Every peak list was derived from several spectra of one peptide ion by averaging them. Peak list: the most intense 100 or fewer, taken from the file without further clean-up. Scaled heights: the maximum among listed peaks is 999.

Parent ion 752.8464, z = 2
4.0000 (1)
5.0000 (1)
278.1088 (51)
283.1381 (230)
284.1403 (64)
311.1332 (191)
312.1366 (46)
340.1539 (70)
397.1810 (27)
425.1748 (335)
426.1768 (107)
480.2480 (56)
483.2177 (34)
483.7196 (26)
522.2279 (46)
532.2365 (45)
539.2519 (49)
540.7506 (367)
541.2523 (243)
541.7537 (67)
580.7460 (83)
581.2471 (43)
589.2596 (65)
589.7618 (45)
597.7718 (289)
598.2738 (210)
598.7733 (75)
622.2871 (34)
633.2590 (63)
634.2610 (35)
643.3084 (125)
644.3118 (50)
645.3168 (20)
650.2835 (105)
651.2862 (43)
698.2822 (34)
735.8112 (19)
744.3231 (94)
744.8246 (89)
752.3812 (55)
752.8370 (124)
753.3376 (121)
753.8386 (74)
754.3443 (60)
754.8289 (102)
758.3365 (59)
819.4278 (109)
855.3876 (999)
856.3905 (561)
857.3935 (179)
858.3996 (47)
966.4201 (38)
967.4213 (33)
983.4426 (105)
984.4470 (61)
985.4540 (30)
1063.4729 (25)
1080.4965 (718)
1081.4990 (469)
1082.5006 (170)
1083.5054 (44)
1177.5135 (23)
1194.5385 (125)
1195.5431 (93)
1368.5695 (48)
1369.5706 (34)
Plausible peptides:
* FYNPQPDYSAFR | 0.99
Molecular formula: C71H93N17O20; Calculated mass: 1503.6783 Da; Matched intensity: 93%; Residues whose order the peaks leave open: F1-Y2, S9-R12
What each peak is: 278.1088 = YN internal, 283.1381 = a2, 284.1403 = a2+i, 311.1332 = b2, 312.1366 = b2+i, 340.1539 = NPQ internal, 397.1810 = a3, 425.1748 = b3, 426.1768 = b3+i, 480.2480 = y4, 483.2177 = y8-H2O^2, 483.7196 = y8-H2O^2+i, 522.2279 = b4, 532.2365 = y9-NH3^2, 540.7506 = y9^2, 541.2523 = y9^2+i, 541.7537 = y9^2+2i, 589.2596 = y10-NH3^2, 589.7618 = y10-NH3^2+i, 597.7718 = y10^2, 598.2738 = y10^2+i, 598.7733 = y10^2+2i, 622.2871 = a5, 633.2590 = b5-NH3, 634.2610 = b5-NH3+i, 643.3084 = y5, 644.3118 = y5+i, 645.3168 = y5+2i, 650.2835 = b5, 651.2862 = b5+i, 744.3231 = precursor-NH3^2, 744.8246 = precursor-NH3^2+i, 752.8370 = precursor^2, 753.3376 = precursor^2+i, 753.8386 = precursor^2+2i, 754.3443 = precursor^2+3i, 758.3365 = y6, 855.3876 = y7, 856.3905 = y7+i, 857.3935 = y7+2i, 858.3996 = y7+3i, 966.4201 = y8-NH3, 967.4213 = y8-NH3+i, 983.4426 = y8, 984.4470 = y8+i, 985.4540 = y8+2i, 1063.4729 = y9-NH3, 1080.4965 = y9, 1081.4990 = y9+i, 1082.5006 = y9+2i, 1083.5054 = y9+3i, 1177.5135 = y10-NH3, 1194.5385 = y10, 1195.5431 = y10+i

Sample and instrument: Sampled organism(s): Zea mays. Fragmented using CID.